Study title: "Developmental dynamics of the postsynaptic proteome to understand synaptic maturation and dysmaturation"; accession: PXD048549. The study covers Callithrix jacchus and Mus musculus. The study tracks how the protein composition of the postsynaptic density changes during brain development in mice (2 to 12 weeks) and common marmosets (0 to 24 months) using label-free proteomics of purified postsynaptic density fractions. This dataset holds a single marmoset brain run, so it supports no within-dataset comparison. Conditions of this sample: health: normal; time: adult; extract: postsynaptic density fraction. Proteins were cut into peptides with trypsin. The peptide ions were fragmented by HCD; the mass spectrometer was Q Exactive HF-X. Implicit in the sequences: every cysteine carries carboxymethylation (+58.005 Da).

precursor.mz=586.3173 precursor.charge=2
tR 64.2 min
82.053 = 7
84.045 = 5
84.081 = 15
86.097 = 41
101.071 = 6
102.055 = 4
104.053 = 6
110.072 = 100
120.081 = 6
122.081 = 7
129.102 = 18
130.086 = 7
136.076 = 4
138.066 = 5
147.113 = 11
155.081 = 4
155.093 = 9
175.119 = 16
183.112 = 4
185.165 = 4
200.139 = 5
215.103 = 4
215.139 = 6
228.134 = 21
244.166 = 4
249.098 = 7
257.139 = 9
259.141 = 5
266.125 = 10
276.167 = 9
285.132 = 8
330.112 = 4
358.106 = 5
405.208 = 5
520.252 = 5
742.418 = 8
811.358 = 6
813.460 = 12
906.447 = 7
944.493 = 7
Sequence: LNMAENVRPK
Assignment confidence: very high, 99%
Modifications: none
Monoisotopic mass: 1170.6179 Da
Mass error: +1.8 ppm
Explained intensity: 38%
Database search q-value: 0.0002
Source protein: Carbonic anhydrase (CA4, F7ADG4)
Organism: Callithrix jacchus
Precursor neutral mass: 1170.620 Da
Order not shown by the fragments: L1-N2, E5-R8
Ion assignments: 147.113: y1 +K | 244.166: y2 +P | 742.418: y6 | 813.460: y7 +A | 944.493: y8 +M | 228.134: b2 +LN | 129.102: y1-H2O | 130.086: y1-NH3 | 200.139: a2 | 84.045: imm(E-H2O) | 84.081: imm(K-NH3) | 86.097: imm(L/I) | 102.055: imm(E) | 104.053: imm(M)